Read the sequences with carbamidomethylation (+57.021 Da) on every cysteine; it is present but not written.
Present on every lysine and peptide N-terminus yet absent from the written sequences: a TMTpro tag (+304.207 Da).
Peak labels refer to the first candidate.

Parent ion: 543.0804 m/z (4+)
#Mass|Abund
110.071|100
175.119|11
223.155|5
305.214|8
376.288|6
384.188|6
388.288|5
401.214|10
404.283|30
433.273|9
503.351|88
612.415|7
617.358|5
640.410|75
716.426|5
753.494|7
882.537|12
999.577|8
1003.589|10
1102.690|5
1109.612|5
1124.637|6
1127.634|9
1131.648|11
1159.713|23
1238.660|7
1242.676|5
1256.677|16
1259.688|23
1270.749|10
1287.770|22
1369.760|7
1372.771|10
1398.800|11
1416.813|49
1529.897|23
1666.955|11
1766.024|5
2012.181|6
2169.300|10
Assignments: 110.071 = imm(H), 175.119 = y1, 305.214 = cleaved tag, 376.288 = a1, 384.188 = y3-NH3, 401.214 = y3, 404.283 = b1, 503.351 = b2, 612.415 = a3, 640.410 = b3, 753.494 = b4, 882.537 = b5, 1102.690 = y7, 1124.637 = b8, 1159.713 = y8, 1270.749 = y9-NH3, 1287.770 = y9, 1398.800 = y10-H2O, 1416.813 = y10, 1529.897 = y11, 1666.955 = y12, 1766.024 = y13, 2169.300 = p
Peptide call: VVHIEQGGLVKPER
Estimated confidence: confident, 99%
Mods: only the fixed ones; Formula: C85[13C]14H167N23[15N]4O26; Monoisotopic mass: 2168.2927 Da; Cleavages seen: 10 of 13; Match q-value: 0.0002; Protein match: Heat shock transcription factor 1 (Hsf1, A0A8I5Y5J6)

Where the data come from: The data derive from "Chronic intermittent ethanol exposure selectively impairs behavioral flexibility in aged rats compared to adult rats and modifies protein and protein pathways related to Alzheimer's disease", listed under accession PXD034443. Biological source: Rattus norvegicus. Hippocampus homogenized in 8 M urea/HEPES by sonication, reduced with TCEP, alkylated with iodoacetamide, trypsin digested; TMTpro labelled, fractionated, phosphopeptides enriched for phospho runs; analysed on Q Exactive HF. Experimental condition: material: hippocampus; time: aged (70 weeks old at start); tmt mix: ethanol gavage and water gavage rats; fraction: 8. The digesting enzyme was trypsin. Acquired on Q Exactive HF.